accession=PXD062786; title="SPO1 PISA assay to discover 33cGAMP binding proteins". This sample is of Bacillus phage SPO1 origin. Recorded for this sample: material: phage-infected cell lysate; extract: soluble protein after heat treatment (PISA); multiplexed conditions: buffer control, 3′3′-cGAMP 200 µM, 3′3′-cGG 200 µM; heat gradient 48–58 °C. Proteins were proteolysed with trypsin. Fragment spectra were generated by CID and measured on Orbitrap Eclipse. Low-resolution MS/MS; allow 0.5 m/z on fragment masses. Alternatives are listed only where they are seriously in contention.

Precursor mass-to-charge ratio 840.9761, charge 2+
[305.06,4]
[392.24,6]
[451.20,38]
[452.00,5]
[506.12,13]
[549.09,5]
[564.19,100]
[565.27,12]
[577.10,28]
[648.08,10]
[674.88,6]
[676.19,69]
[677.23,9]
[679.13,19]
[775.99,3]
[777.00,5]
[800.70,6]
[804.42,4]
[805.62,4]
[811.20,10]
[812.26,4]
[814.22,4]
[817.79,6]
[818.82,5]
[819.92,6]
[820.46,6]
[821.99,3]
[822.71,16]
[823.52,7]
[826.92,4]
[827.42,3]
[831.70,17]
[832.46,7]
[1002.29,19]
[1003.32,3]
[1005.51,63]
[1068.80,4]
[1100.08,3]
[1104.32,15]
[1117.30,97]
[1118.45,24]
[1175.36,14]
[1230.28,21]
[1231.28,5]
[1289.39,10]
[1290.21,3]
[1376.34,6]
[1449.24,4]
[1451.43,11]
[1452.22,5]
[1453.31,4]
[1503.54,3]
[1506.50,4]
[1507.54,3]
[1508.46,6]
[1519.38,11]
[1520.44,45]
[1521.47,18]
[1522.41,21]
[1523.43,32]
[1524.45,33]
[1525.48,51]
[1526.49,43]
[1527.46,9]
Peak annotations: 451.20: y1 +K[+304.2071], 564.19: y2 +L, 679.13: y3 +D, 1005.51: y5 +YY, 1104.32: y6 +V, 1175.36: y7 +A, 1289.39: y8 +N, 392.24: b1 +[+304.2071]-S, 506.12: b2 +N, 577.10: b3 +A, 676.19: b4 +V, 1002.29: b6 +YY, 1117.30: b7 +D, 1230.28: b8 +L, 549.09: a3, 811.20: a5, 831.70: precursor-H2O^2, 565.27: y2+i, 677.23: b4+i, 1003.32: b6+i, 1118.45: b7+i, 1231.28: b8+i, 1290.21: y8+i
Match: [+304.2071]-SNAVYYDLK[+304.2071] (99%)
Modifications: a TMTpro tag on the N-terminus and a TMTpro tag on K9; Molecular formula: C65[13C]14H123N13[15N]4O22; Precursor mass error: -0.2 ppm; Explained intensity: 58%; Backbone bonds with an ion: 7 of 8; Measured neutral mass: 1679.938 Da; Residues whose order the peaks leave open: none